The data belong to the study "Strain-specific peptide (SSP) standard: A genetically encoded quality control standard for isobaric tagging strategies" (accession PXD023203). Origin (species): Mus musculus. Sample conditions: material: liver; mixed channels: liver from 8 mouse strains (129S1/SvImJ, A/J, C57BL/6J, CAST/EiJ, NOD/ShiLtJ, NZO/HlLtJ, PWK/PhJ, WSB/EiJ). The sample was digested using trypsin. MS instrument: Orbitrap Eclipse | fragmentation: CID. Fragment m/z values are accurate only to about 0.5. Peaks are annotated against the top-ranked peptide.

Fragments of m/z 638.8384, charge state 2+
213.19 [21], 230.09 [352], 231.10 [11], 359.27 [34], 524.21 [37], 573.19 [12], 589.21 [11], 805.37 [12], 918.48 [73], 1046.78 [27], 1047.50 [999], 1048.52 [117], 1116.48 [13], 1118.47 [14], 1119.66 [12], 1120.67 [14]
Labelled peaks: 230.09 -> y2+ +PN, 359.27 -> y3+ +E, 805.37 -> b5+, 918.48 -> b6+ +L, 1047.50 -> b7+ +E, 213.19 -> y2-NH3+, 1048.52 -> b7+ M+1
Best hit: (tmtpro)-GNLTDLEPN
ID confidence: very strong, 99%
PTMs: a TMTpro tag on the N-terminus
Elemental formula: C48[13C]7H90N12[15N]2O20
Monoisotopic mass: 1275.6631 Da
Matched intensity: 91%
Cleavages seen: 3 of 8
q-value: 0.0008
From protein: 4-hydroxyphenylpyruvate dioxygenase (Hpd, P49429)
Species: Mus musculus